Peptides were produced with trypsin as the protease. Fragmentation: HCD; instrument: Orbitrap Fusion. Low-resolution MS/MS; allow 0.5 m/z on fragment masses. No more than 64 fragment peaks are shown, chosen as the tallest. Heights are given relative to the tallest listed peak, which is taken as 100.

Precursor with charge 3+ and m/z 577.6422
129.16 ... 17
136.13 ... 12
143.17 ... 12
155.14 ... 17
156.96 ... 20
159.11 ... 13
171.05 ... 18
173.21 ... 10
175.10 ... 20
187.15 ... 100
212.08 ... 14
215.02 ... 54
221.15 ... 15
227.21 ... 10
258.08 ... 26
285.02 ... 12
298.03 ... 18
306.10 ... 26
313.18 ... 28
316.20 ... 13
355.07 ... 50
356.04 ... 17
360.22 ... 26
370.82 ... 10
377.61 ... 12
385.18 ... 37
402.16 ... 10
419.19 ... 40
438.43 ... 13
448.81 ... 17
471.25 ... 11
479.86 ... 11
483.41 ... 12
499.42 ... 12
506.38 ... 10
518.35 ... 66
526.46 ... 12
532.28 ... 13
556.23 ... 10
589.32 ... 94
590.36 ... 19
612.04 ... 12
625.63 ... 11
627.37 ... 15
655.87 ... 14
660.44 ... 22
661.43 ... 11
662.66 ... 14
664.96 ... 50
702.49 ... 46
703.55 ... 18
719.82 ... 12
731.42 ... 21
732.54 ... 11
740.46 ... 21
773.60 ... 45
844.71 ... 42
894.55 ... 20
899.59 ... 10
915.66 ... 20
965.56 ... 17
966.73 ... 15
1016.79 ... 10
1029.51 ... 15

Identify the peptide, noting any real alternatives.
DVTSPGGTTAAALAVLMR
Certainty: 0.99

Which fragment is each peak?
y1 175.10, a2 187.15, b2 215.02, y2 306.10, b3 316.20, b4-H2O 385.18, y3 419.19, b11²⁺ 479.86, y4 518.35, y5 589.32, y5 M+1 590.36, y14²⁺ 664.96, y6 702.49, y6 M+1 703.55, y7 773.60, y8 844.71, y9 915.66, y10 1016.79, b12 1029.51

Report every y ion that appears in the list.
y1, y2, y3, y4, y5, y6, y7, y8, y9, y10 and y14.

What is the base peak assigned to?
The m/z 187.15 peak is a2, meaning the first 2 residues (DV), charge 1+, minus CO.